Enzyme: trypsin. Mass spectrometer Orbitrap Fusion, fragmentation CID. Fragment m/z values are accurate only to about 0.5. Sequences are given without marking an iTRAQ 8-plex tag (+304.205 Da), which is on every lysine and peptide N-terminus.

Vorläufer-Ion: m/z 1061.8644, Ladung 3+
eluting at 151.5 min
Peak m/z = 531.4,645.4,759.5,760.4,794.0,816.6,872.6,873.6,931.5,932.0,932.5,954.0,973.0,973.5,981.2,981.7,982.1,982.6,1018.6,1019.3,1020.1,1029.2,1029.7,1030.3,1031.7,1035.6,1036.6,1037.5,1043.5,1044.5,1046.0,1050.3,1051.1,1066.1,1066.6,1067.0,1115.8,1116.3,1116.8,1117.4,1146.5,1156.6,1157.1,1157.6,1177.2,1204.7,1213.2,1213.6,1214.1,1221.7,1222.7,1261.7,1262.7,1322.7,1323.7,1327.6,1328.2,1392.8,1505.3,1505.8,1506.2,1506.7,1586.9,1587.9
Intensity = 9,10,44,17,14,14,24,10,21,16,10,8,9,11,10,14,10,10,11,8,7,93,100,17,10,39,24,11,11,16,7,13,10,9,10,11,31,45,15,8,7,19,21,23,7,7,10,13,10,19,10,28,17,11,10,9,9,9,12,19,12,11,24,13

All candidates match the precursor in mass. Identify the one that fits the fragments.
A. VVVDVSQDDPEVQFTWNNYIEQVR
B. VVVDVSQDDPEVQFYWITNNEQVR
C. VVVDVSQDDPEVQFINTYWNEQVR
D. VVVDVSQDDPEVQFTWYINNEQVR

D
Matched b and y ion counts: 10 for A, 11 for B, 9 for C and 13 for D.

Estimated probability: 0.99
Annotated peaks:
ion	m/z
y4	531.4
y5	645.4
y6	759.5
y6 iso1	760.4
b12++	794.0
b5	816.6
y7	872.6
y7 iso1	873.6
b14++	931.5
b15-H2O++	973.0
b7	1031.7
y8	1035.6
y8 iso1	1036.6
b16-H2O++	1066.1
b17++	1156.6
b18++	1213.2
y9	1221.7
y9 iso1	1222.7
b9	1261.7
b9 iso1	1262.7
y10	1322.7
y10 iso1	1323.7
b23++	1505.3
b12	1586.9
b12 iso1	1587.9